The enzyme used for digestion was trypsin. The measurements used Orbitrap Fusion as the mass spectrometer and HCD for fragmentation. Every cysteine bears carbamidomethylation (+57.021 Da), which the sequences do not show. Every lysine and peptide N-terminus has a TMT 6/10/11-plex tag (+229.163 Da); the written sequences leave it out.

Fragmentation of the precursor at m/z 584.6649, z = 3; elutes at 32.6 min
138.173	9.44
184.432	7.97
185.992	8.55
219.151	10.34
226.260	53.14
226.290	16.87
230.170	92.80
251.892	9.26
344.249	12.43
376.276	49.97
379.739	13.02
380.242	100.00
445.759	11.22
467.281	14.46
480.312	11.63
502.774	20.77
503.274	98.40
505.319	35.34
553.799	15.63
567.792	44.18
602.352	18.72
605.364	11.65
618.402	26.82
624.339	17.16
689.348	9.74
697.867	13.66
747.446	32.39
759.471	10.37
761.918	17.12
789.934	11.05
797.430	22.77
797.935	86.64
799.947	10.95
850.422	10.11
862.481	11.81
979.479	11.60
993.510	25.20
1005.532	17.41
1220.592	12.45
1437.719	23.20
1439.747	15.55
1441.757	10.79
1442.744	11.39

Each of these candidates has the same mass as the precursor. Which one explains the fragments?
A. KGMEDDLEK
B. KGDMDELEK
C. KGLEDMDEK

B = KGDMDELEK. Per candidate, the matched b and y ions number 5 for A, 13 for B and 3 for C.

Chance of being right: 99%
Fragment matches:
230.170 tag ion
376.276 y1
380.242 b3^2+
445.759 b4^2+
503.274 b5^2+
505.319 y2
567.792 b6^2+
618.402 y3
624.339 b7^2+
747.446 y4
759.471 b3
862.481 y5
993.510 y6
1005.532 b5